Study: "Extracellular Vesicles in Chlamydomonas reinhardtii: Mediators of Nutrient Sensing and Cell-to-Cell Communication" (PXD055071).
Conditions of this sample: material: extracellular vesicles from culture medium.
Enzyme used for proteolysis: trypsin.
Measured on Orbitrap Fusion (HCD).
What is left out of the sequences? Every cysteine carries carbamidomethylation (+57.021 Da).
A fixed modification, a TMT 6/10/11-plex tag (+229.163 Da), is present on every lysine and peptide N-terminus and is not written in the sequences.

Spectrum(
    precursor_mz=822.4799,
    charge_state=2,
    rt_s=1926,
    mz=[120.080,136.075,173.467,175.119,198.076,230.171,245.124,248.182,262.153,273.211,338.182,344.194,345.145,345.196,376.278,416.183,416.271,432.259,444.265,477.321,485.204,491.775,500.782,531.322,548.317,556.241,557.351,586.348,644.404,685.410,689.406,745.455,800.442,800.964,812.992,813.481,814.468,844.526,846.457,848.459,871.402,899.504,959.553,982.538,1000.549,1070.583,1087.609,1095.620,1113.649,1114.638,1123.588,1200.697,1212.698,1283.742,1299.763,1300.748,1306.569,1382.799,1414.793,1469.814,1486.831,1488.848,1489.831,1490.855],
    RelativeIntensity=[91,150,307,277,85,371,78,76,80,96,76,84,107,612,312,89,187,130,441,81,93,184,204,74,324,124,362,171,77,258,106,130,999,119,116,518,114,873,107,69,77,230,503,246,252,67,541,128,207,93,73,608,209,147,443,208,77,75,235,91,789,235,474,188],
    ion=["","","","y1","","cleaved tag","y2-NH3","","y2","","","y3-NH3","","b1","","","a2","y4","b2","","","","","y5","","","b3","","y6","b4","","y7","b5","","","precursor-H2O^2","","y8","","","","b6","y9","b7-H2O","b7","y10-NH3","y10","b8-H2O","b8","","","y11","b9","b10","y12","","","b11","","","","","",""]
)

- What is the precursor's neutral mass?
  Result 1642.945 Da; calc: (m/z − 1.00728) × 2.

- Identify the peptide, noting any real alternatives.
  #1 DVLQDVTLVAVSR, confident, 99%

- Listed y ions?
  y1, y2, y4, y5, y6, y7, y8, y9, y10, y11 and y12.

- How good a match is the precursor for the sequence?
  The deviation from the calculated m/z of 822.4801 is -0.3 ppm.

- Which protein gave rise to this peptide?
  DOMON domain-containing protein (CHLRE_03g201300v5, A0A2K3DZF2), residues 112 to 124.

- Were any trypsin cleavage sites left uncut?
  Missed cleavages: none.